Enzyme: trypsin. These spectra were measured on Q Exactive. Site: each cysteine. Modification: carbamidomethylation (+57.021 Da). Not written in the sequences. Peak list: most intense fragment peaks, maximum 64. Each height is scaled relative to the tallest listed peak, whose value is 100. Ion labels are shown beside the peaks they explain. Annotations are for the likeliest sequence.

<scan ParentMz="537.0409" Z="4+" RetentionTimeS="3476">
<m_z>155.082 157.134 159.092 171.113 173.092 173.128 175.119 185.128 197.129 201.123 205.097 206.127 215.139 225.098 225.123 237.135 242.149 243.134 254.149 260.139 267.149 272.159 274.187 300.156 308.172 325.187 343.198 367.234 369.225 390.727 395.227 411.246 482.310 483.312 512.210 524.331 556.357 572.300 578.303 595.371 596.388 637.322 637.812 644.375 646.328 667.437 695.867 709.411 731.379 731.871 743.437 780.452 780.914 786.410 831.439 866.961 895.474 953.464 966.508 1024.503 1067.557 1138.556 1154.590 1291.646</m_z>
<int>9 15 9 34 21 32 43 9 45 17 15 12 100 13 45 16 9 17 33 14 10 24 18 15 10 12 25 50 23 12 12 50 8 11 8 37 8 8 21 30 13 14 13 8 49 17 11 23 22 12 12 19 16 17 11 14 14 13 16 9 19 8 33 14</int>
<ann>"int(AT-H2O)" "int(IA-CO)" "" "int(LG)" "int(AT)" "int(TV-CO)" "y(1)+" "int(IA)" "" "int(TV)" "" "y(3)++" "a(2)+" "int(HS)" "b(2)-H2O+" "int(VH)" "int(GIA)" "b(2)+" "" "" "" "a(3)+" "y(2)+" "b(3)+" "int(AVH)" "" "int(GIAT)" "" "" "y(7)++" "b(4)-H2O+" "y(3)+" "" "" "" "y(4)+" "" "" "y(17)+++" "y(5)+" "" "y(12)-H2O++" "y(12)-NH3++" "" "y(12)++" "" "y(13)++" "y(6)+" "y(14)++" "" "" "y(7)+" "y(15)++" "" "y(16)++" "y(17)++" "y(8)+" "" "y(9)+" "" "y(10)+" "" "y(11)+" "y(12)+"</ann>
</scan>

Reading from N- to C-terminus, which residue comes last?
Arginine [R].

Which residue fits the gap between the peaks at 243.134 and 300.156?
Spacing 57.022 -> glycine (G), residue mass 57.021.

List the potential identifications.
ELGIATVAVHSTADANALHVR
P(correct): 99%
Other candidates: none found